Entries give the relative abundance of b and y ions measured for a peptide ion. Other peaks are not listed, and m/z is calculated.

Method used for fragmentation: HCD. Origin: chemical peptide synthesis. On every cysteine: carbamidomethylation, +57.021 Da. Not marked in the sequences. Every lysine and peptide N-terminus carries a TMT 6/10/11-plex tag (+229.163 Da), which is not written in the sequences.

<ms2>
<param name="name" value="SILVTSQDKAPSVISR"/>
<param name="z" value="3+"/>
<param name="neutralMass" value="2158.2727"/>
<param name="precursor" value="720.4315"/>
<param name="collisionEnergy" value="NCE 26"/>
<mz_array>175.12 262.15 317.20 375.24 430.29 543.37 543.85 601.36 642.44 658.39 665.39 715.93 729.43 743.49 751.45 759.43 808.96 865.50 893.03 922.05 949.57 958.58 993.09 1073.60</mz_array>
<intensity_array>0.130 0.020 0.080 0.020 0.080 0.100 1.000 0.050 0.090 0.120 0.040 0.140 0.060 0.050 0.280 0.130 0.100 0.120 0.080 0.090 0.070 0.020 0.130 0.220</intensity_array>
<ann>"y1" "y2" "b1" "y3" "b2" "b3" "y8^2" "y9^2" "b4" "y6" "y10^2" "b9^2" "y7" "b5" "b10^2" "y12^2" "y13^2" "y14^2" "b13^2" "y15^2" "b14^2" "b7" "b15^2" "b8"</ann>
</ms2>

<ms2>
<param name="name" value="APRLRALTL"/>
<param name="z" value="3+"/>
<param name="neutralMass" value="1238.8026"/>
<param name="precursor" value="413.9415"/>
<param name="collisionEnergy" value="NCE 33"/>
<mz_array>132.10 233.15 277.68 301.21 346.23 412.28 447.80 470.31 504.34 554.86 573.37 686.46</mz_array>
<intensity_array>1.000 0.667 0.556 0.481 0.074 0.111 0.111 0.333 0.185 0.111 0.148 0.296</intensity_array>
<ann>"y1" "y2" "b3^2" "b1" "y3" "b5^2" "b6^2" "y8^2" "b7^2" "b8^2" "y5" "y6"</ann>
</ms2>

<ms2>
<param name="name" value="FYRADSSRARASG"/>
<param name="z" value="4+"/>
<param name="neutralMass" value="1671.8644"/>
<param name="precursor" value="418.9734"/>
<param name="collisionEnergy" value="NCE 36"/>
<mz_array>163.07 309.18 348.71 352.69 377.24 384.22 390.21 396.21 404.88 432.88 441.74 453.72 461.25 480.60 485.25 489.24 528.77 540.30 642.34</mz_array>
<intensity_array>0.167 0.024 0.214 0.071 0.452 0.048 0.119 1.000 0.095 0.119 0.762 0.238 0.333 0.048 0.095 0.690 0.095 0.167 0.048</intensity_array>
<ann>"y2" "y6^2" "b3^2" "y7^2" "b1" "b4^2" "y4" "y8^2" "b8^3" "y12^3" "b5^2" "y9^2" "y5" "b10^3" "b6^2" "y10^2" "b7^2" "b2" "b9^2"</ann>
</ms2>

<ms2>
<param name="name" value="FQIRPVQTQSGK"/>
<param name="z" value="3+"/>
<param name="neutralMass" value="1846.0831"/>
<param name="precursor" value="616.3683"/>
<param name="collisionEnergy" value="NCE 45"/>
<mz_array>376.28 377.24 387.74 433.30 436.27 485.81 505.30 520.33 549.83 600.36 618.38 648.39 664.39 671.90 707.90 735.93 749.44 774.48 877.49 970.60 976.56 1073.62 1098.66 1199.71 1229.72 1327.77 1471.82</mz_array>
<intensity_array>0.160 0.430 0.070 0.300 0.030 0.020 1.000 0.440 0.040 0.040 0.300 0.150 0.030 0.010 0.010 0.030 0.200 0.050 0.090 0.040 0.040 0.150 0.030 0.020 0.020 0.020 0.010</intensity_array>
<ann>"y1" "b1" "b4^2" "y2" "b5^2" "b6^2" "b2" "y3" "b7^2" "b8^2" "b3" "y4" "b9^2" "y10^2" "b10^2" "y11^2" "y5" "b4" "y6" "b6" "y7" "y8" "b7" "b8" "y9" "b9" "b11"</ann>
</ms2>

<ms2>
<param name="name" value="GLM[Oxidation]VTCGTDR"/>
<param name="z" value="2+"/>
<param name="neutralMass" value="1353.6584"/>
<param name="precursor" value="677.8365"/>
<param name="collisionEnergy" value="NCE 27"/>
<mz_array>175.12 287.19 290.15 400.28 448.22 547.31 608.25 709.29 747.43 808.36 907.46 955.40 964.48 1065.53 1068.48 1180.55</mz_array>
<intensity_array>1.000 0.080 0.050 0.200 0.060 0.110 0.070 0.140 0.160 0.070 0.090 0.080 0.040 0.080 0.040 0.560</intensity_array>
<ann>"y1" "b1" "y2" "b2" "y4" "b3" "y5" "y6" "b5" "y7" "b6" "y8" "b7" "b8" "y9" "b9"</ann>
</ms2>

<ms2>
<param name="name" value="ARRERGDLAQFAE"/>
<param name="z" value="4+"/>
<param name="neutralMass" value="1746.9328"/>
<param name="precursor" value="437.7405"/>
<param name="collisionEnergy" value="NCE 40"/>
<mz_array>148.06 219.10 229.16 300.19 301.21 307.21 319.20 357.54 371.73 395.23 418.91 449.78 457.31 461.60 478.29 535.80 592.35 613.41 627.87 691.89 724.37</mz_array>
<intensity_array>1.000 0.180 0.050 0.140 0.040 0.310 0.070 0.800 0.040 0.210 0.630 0.170 0.030 0.620 0.110 0.310 0.240 0.060 0.580 0.280 0.040</intensity_array>
<ann>"y1" "y2" "b2^2" "b5^3" "b1" "b3^2" "b6^3" "b7^3" "b4^2" "b8^3" "b9^3" "b5^2" "b2" "b10^3" "b6^2" "b7^2" "b8^2" "b3" "b9^2" "b10^2" "y12^2"</ann>
</ms2>

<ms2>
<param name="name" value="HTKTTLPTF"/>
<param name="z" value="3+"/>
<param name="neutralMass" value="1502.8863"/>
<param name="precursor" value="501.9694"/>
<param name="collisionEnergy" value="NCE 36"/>
<mz_array>166.09 184.12 234.64 267.13 364.19 367.23 413.27 463.79 468.28 514.32 570.86 619.39 669.91 1027.63</mz_array>
<intensity_array>0.190 0.010 0.010 0.110 0.130 0.090 0.150 0.240 0.030 1.000 0.580 0.030 0.050 0.020</intensity_array>
<ann>"y1" "b1^2" "b2^2" "y2" "y3" "b1" "b3^2" "b4^2" "b2" "b5^2" "b6^2" "b7^2" "b8^2" "b5"</ann>
</ms2>

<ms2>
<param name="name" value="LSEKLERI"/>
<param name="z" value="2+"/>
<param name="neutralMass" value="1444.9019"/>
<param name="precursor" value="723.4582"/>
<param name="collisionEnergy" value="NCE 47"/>
<mz_array>288.20 343.25 417.25 430.29 458.80 530.33 552.33 559.33 579.86 887.59 1103.66</mz_array>
<intensity_array>0.850 1.000 0.230 0.430 0.350 0.240 0.100 0.650 0.240 0.200 0.360</intensity_array>
<ann>"y2" "b1" "y3" "b2" "b4^2" "y4" "y7^2" "b3" "b6^2" "y5" "y7"</ann>
</ms2>

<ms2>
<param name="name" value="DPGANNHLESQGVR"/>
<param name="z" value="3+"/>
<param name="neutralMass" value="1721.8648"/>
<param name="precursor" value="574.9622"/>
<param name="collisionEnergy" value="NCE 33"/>
<mz_array>175.12 331.21 345.20 459.27 463.25 468.23 499.27 520.27 524.77 546.30 570.31 577.29 589.29 612.81 632.81 641.32 675.34 684.35 689.84 696.84 725.35 774.88 788.43 798.39 925.48 935.45 1039.53</mz_array>
<intensity_array>0.200 0.070 0.490 0.050 0.330 0.800 0.100 0.060 0.260 0.390 0.190 0.050 0.240 0.020 0.070 0.040 1.000 0.260 0.490 0.030 0.120 0.050 0.820 0.620 0.110 0.030 0.020</intensity_array>
<ann>"y1" "y3" "b1" "y4" "y8^2" "b7^2" "b3" "y9^2" "b8^2" "y5" "b4" "y10^2" "b9^2" "y11^2" "b10^2" "y12^2" "y6" "b5" "y13^2" "b11^2" "b12^2" "b13^2" "y7" "b6" "y8" "b7" "y9"</ann>
</ms2>